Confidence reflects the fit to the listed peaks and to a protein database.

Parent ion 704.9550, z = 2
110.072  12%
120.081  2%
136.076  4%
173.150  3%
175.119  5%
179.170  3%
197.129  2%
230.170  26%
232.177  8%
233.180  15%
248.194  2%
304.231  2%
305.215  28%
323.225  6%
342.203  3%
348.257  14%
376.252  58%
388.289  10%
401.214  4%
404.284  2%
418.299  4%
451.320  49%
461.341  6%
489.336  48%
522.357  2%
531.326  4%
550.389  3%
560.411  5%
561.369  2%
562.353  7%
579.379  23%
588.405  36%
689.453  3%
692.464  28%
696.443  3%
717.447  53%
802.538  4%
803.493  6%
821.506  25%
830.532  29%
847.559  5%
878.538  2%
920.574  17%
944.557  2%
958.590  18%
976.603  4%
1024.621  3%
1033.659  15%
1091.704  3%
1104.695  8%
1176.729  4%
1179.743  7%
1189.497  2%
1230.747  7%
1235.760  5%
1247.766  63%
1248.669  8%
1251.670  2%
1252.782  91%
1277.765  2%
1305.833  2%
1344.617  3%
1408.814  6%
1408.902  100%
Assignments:
305.215: cleaved tag
342.203: internal LVE
348.257: a1
376.252: b1
451.320: y1
461.341: a2
489.336: b2
560.411: a3
561.369: y2-H2O
562.353: y2-NH3
579.379: y2
588.405: b3
689.453: a4
692.464: y3
696.443: precursor-NH3^2
717.447: b4
802.538: a5
803.493: y4-H2O
821.506: y4
830.532: b5
920.574: y5
958.590: b6
1033.659: y6
1408.902: precursor
Proposed peptide: (+304.21)-ALVELQK(+304.21) [very high]
Modifications: a TMTpro tag on the N-terminus and a TMTpro tag on K7
Formula: C52[13C]14H115N11[15N]4O17
Matched intensity: 63%
Backbone bonds with an ion: 6 of 6
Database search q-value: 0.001
Measured neutral mass: 1407.895 Da

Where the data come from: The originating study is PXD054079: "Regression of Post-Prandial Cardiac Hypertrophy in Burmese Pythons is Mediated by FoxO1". Sample: Python bivittatus. The digesting enzyme was trypsin. Instrument used: Q Exactive HF-X. Fragment peaks have been charge-reduced to 1+ wherever their charge could be determined.